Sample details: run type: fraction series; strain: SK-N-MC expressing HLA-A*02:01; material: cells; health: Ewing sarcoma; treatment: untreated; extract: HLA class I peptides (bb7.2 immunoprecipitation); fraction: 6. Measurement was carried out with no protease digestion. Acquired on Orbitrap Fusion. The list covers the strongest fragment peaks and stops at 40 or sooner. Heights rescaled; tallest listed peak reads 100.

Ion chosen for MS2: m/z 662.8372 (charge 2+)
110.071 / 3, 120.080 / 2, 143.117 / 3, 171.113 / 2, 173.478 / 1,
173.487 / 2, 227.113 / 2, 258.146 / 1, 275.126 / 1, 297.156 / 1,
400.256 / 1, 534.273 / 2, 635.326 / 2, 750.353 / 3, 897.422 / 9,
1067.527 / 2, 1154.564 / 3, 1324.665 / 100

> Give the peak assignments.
{"227.11": "y2+", "534.27": "y5+", "635.33": "y6+", "750.35": "y7+", "897.42": "y8+", "1067.53": "y10+", "1154.56": "y11+", "171.11": "b2+", "258.15": "b3+", "297.16": "b4-H2O+", "143.12": "a2+", "1324.67": "p+", "110.07": "immonium H", "120.08": "immonium F"}

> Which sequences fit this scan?
GLSGLFDTGLHHA - secure